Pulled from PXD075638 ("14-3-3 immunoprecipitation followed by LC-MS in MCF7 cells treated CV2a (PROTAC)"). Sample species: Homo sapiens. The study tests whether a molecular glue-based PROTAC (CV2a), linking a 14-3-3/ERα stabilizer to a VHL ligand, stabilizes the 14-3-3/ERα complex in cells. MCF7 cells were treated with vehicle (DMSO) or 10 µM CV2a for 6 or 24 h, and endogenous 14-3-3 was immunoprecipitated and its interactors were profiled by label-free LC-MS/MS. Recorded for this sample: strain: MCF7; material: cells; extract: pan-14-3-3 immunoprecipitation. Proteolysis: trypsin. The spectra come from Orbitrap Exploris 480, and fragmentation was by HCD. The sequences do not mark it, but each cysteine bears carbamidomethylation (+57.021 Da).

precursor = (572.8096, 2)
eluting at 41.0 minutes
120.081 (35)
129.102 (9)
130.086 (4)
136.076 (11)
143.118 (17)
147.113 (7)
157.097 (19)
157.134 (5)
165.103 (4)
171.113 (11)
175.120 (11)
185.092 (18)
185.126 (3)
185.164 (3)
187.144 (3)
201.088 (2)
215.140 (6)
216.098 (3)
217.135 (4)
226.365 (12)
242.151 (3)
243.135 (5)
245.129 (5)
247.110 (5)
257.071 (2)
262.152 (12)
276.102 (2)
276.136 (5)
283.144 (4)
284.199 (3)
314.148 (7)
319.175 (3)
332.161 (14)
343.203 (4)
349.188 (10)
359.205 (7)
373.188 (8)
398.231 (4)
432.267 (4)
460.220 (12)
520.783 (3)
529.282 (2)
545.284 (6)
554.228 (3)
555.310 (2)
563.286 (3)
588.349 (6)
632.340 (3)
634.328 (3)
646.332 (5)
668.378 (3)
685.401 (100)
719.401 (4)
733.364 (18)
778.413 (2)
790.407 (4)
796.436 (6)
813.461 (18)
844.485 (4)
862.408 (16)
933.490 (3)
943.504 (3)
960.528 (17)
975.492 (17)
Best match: SPFQPGVLGSR (near certain)
Modifications: none | Formula: C51H81N15O15 | Monoisotopic mass: 1143.6037 Da | Precursor mass error: +0.9 ppm | Taxon: Homo sapiens | Measured neutral mass: 1143.605 Da | Order not shown by the fragments: S1-P2, G6-L8
Ion assignments:
120.081 (35) [imm(F)]
129.102 (9) [unassigned]
130.086 (4) [unassigned]
136.076 (11) [unassigned]
143.118 (17) [int(LG-CO)]
147.113 (7) [unassigned]
157.097 (19) [a2]
157.134 (5) [unassigned]
165.103 (4) [unassigned]
171.113 (11) [int(LG)]
175.120 (11) [y1]
185.092 (18) [b2]
185.126 (3) [unassigned]
185.164 (3) [unassigned]
187.144 (3) [unassigned]
201.088 (2) [unassigned]
215.140 (6) [unassigned]
216.098 (3) [unassigned]
217.135 (4) [int(PF-CO)]
226.365 (12) [unassigned]
242.151 (3) [unassigned]
243.135 (5) [unassigned]
245.129 (5) [int(PF)]
247.110 (5) [unassigned]
257.071 (2) [unassigned]
262.152 (12) [y2]
276.102 (2) [unassigned]
276.136 (5) [int(FQ)]
283.144 (4) [unassigned]
284.199 (3) [unassigned]
314.148 (7) [b3-H2O]
319.175 (3) [y3]
332.161 (14) [b3]
343.203 (4) [y7++]
349.188 (10) [unassigned]
359.205 (7) [unassigned]
373.188 (8) [int(PFQ)]
398.231 (4) [y8-H2O++]
432.267 (4) [unassigned]
460.220 (12) [b4]
520.783 (3) [y10-NH3++]
529.282 (2) [unassigned]
545.284 (6) [unassigned]
554.228 (3) [unassigned]
555.310 (2) [unassigned]
563.286 (3) [unassigned]
588.349 (6) [y6]
632.340 (3) [unassigned]
634.328 (3) [unassigned]
646.332 (5) [unassigned]
668.378 (3) [y7-NH3]
685.401 (100) [y7]
719.401 (4) [unassigned]
733.364 (18) [unassigned]
778.413 (2) [unassigned]
790.407 (4) [unassigned]
796.436 (6) [y8-NH3]
813.461 (18) [y8]
844.485 (4) [unassigned]
862.408 (16) [unassigned]
933.490 (3) [unassigned]
943.504 (3) [y9-NH3]
960.528 (17) [y9]
975.492 (17) [unassigned]